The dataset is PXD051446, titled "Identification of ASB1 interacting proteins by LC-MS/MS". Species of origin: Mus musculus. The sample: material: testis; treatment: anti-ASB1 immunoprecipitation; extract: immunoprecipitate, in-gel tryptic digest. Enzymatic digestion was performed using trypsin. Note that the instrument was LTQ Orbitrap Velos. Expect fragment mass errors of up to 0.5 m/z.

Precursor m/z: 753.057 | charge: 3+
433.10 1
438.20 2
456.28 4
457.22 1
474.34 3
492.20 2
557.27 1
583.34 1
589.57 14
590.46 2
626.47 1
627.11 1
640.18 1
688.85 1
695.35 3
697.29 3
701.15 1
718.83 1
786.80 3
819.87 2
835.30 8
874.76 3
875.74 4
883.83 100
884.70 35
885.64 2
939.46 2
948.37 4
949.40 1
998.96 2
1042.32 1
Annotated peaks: 786.80 -> y14^2+; 835.30 -> y15^2+ +P; 883.83 -> y16^2+ +P; 589.57 -> y16^3+; 948.37 -> y17^2+ +E; 695.35 -> y19^3+ +ST
Peptide matches:
1. SSSTEPPPPVRQEPAPKPNNK (very likely, 90%)
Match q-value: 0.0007; Observed mass: 2256.149 Da; Order not fixed by the main ion series: S3-T4, P8-K21